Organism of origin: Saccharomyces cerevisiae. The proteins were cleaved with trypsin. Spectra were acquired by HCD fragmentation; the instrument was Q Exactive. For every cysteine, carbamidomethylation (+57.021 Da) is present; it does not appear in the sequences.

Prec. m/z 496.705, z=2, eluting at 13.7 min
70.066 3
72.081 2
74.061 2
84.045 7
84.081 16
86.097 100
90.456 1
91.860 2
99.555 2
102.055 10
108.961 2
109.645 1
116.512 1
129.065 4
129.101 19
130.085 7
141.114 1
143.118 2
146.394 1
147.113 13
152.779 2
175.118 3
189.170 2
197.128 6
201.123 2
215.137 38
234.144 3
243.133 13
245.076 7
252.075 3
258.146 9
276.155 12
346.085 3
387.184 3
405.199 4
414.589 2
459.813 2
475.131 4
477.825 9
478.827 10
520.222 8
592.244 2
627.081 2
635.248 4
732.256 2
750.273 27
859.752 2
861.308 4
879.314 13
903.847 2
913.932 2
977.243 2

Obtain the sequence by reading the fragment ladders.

The neutral mass calculated from the precursor m/z 496.705 and charge 2+ is 991.395 Da.

From the C-terminus, the y series, with water plus one proton (19.018) as its origin:
y1 147.113: +128.095 = K
y2 276.155: +129.042 = E
y3 405.199: +129.044 = E
y4 520.222: +115.023 = D
y5 635.248: +115.026 = D
y6 750.273: +115.025 = D
y7 879.314: +129.041 = E
What remains between the final y ion and the whole peptide (MH+)? 113.09 = L/I

So the match is LEDDDEEK, and its mass works out to 991.398 Da. These steps cannot tell L from I.

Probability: 99%
Peak labels: 86.10 (imm L/I); 215.14 (a2+); 750.27 (y6+); 129.10 (y1-H2O+); 84.08 (imm K-NH3); 879.31 (y7+); 243.13 (b2+); 147.11 (y1+); 276.16 (y2+); 102.06 (imm E); 258.15 (y2-H2O+); 520.22 (y4+); 84.05 (imm E-H2O); 130.09 (y1-NH3+); 245.08 (int. ED); 475.13 (int. EDDD); 405.20 (y3+); 635.25 (y5+); 861.31 (y7-H2O+); 346.09 (int. DDD); 387.18 (y3-H2O+); 732.26 (y6-H2O+)